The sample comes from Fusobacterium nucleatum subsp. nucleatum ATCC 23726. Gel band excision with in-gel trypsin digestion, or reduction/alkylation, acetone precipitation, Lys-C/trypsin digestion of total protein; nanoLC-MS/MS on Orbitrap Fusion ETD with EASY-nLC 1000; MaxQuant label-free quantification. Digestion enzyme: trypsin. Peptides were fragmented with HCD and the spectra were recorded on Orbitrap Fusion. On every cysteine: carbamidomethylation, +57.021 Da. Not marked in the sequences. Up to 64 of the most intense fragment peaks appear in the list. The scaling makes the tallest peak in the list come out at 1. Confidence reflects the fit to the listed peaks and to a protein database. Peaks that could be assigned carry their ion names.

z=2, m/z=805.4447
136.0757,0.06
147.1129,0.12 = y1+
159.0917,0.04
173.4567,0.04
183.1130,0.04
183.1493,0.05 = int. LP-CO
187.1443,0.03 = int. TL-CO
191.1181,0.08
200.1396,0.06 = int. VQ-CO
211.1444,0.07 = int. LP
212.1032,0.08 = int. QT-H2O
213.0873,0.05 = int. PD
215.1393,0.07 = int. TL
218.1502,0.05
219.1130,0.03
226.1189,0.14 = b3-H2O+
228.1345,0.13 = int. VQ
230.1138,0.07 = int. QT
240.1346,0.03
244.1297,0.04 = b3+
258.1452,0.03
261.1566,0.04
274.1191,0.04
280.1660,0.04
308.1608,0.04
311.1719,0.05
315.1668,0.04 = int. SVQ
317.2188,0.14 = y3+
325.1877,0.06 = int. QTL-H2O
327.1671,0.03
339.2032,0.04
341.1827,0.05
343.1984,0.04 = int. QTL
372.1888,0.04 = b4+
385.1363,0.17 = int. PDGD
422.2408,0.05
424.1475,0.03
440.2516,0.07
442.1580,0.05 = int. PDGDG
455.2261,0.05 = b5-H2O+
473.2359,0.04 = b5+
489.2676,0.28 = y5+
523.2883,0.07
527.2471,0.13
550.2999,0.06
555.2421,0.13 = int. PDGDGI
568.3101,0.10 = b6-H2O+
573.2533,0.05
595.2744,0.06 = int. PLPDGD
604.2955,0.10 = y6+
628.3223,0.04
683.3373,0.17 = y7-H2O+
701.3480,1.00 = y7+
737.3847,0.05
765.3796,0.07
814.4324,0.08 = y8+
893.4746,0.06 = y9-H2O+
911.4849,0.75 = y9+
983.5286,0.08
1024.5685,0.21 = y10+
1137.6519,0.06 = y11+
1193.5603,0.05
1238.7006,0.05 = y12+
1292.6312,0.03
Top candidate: GSVQTLLPLPDGDGIK
Posterior probability: 0.99
Other possibilities: none found
Chemical formula: C71H120N18O24
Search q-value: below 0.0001
From protein: Peptidase, S41 family (ctpA, D5RD53)
Location: 336-351
Taxon: Fusobacterium nucleatum
Stretches of unproven order: G1-V3, G12-D13, G14-I15